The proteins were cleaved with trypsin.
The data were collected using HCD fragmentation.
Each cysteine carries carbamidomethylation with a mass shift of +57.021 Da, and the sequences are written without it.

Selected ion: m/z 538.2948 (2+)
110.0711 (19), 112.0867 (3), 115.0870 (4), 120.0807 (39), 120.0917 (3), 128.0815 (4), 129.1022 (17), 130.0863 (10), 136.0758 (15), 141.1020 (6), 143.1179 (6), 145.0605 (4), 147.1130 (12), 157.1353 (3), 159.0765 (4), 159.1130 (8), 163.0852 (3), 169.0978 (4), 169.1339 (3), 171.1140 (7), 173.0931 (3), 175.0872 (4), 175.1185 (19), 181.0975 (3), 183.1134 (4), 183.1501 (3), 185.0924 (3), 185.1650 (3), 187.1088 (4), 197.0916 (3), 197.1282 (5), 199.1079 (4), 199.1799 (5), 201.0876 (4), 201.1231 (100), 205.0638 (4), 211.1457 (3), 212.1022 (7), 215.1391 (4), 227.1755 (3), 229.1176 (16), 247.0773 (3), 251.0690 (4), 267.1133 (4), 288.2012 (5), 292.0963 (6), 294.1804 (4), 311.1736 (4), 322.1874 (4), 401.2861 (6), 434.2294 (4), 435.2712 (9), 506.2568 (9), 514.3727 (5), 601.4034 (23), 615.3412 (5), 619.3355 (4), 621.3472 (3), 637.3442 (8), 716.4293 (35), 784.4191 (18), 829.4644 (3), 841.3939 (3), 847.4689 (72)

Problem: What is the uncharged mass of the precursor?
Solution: 1074.575 Da, which is the difference m/z − 1.00728 multiplied by 2.

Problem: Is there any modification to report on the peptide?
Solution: Modifications to report: none.

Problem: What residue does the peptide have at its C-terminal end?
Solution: R = arginine.

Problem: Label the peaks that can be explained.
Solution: 201.1231 a2+, 847.4689 y7+, 716.4293 y6+, 601.4034 y5+, 175.1185 y1+, 229.1176 b2+, 401.2861 y3+, 288.2012 y2+, 199.1799 internal LI-CO, 514.3727 y4+, 227.1755 internal LI, 112.0867 immonium R-NH3, 829.4644 y7-H2O+

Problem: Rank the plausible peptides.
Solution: DIMDSLILR
Match confidence: near certain

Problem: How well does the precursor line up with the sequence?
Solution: That is an error of +0.7 ppm, since the calculated m/z is 538.2944.

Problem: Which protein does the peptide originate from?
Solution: Leucine-rich repeat-containing protein 47 (Lrrc47, Q505F5, Mus musculus), residues 493 to 501.

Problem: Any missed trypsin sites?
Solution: None present.